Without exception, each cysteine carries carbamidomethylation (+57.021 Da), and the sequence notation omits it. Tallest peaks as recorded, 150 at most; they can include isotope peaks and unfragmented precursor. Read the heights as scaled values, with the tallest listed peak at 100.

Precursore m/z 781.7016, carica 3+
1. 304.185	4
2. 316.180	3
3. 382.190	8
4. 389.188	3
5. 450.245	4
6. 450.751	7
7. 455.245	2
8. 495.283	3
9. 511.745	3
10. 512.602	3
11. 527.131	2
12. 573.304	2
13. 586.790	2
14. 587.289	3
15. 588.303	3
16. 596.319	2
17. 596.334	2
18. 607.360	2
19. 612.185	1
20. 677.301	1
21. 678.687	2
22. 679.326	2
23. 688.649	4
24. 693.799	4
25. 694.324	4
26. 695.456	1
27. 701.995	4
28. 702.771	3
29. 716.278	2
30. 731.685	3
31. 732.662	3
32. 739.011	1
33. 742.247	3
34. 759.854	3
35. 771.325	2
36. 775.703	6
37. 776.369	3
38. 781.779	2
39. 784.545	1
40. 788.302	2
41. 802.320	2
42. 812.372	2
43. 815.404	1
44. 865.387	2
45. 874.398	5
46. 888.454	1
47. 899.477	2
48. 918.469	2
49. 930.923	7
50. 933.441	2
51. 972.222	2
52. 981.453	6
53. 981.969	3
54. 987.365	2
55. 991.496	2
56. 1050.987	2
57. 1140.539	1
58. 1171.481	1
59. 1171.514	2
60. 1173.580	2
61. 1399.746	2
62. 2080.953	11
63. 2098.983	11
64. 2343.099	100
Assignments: y4²⁺ at 304.185, b3 at 382.190, y6²⁺ at 450.245, y9²⁺ at 586.790, b5 at 596.319, y4 at 607.360, prec-H2O³⁺ at 775.703, y14-H2O²⁺ at 865.387, y14²⁺ at 874.398, y6 at 899.477, y15²⁺ at 930.923, y16²⁺ at 981.453, b10 at 1171.514, y17-H2O at 2080.953, y17 at 2098.983
Assignment: LMHTLQTACDTGDYELYRR
Match confidence: probable
Also possible: -
Chemical formula: C99H155N29O33S2
Theoretical neutral mass: 2342.0784 Da
Mass error: +2.0 ppm
Share of listed intensity explained: 26%
Cleavages seen: 7 of 18
Protein: Glutamate synthase [NADPH] large chain (gltB, A0A0H3CDU5)
Residues: 823-841
Taxon: Caulobacter vibrioides
Order not shown by the fragments: L1-M2, Q6-D10, T11-D13, Y14-E15, L16-R19

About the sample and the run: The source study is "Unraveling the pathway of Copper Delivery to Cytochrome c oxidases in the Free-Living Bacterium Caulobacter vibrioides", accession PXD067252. This one is from Caulobacter vibrioides NA1000. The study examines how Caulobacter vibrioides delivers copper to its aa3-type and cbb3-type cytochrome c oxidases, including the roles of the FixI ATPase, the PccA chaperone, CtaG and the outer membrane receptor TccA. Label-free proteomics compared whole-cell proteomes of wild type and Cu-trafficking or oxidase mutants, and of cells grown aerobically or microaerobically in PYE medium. Proteolytic enzyme: trypsin. Mass spectrometer: timsTOF Pro.